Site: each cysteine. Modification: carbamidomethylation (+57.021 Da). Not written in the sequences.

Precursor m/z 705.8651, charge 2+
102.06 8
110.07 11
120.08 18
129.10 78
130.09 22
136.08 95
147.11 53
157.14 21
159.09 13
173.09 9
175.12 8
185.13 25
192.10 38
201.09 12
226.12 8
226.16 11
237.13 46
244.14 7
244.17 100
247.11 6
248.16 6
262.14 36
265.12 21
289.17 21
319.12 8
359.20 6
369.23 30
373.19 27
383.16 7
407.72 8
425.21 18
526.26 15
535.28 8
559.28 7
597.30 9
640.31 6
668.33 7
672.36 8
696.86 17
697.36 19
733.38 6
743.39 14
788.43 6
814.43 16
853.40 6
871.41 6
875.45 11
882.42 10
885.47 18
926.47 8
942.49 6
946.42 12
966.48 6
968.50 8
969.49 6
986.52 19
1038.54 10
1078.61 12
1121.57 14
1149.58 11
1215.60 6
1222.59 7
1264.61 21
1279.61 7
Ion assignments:
y1 +K: 147.11
y2 +D: 262.14
y3 +Y: 425.21
y4 +T: 526.26
y5 +A: 597.30
y6 +A: 668.33
y9 +WLA: 1038.54
b3 +RTD: 373.19
b5 +WL: 672.36
b6 +A: 743.39
b7 +A: 814.43
b7++: 407.72
b8 +A: 885.47
b9 +T: 986.52
b10 +Y: 1149.58
b11 +D: 1264.61
y1-H2O: 129.10
y1-NH3: 130.09
y2-H2O: 244.14
b9-H2O: 968.50
b9-NH3: 969.49
precursor-H2O++: 696.86
precursor-NH3++: 697.36
imm(Y): 136.08
imm(W): 159.09
Best hit: RTDWLAAATYDK
Conf.: almost certain
Modified residues: none | Calculated monoisotopic mass: 1409.6939 Da | Precursor mass error: +15.4 ppm | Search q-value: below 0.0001

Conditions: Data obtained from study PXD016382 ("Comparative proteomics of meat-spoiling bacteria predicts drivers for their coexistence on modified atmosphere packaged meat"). Sample details: material: bacterial cells; medium: meat simulation medium; time: exponential growth phase. Proteolysis was carried out with trypsin. Tandem mass spectra were obtained on Q Exactive HF-X by means of HCD fragmentation.